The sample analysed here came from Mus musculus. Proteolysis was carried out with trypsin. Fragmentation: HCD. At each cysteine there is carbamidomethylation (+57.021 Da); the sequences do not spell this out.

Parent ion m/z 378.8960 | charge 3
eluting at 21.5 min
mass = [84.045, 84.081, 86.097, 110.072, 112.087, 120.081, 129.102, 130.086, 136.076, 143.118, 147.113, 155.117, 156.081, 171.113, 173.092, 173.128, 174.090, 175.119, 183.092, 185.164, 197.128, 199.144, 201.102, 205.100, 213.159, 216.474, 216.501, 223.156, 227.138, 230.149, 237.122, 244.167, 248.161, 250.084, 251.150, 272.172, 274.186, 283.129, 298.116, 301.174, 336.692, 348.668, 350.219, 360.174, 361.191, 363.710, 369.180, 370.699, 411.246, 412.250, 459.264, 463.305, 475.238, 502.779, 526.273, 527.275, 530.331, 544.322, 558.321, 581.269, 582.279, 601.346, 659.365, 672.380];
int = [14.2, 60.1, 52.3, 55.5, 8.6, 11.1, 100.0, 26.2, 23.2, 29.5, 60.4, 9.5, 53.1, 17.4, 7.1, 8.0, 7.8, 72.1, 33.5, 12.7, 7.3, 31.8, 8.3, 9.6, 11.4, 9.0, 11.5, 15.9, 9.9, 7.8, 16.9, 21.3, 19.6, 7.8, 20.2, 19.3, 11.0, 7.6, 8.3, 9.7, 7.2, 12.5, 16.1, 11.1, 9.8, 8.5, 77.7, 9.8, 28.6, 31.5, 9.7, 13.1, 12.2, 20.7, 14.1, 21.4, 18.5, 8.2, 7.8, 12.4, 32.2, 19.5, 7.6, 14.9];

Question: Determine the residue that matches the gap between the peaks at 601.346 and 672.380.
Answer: Here the gap is 71.034, a match for alanine (A) with its residue mass of 71.037.

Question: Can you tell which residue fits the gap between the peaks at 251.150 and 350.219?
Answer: The peaks are 99.069 apart, matching valine (V) with residue mass 99.068.

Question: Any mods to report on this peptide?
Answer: No reportable modification.

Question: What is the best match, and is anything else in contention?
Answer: HLVLAGGSKPR
Match probability: 99%

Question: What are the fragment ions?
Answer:
84.081	K-NH3 immonium
86.097	L/I immonium
110.072	H immonium
112.087	R-NH3 immonium
175.119	y1
223.156	a2
251.150	b2
272.172	y2
301.174	y6^2+
336.692	y7^2+
350.219	b3
463.305	b4
544.322	y5
601.346	y6
672.380	y7

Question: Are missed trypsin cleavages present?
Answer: Missed cleavages: none.

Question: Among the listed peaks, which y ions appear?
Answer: y1, y2, y5, y6 and y7.

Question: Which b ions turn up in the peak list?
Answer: b2, b3 and b4.

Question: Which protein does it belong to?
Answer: Transcription elongation factor SPT5 (Supt5h, O55201), residues 640 to 650.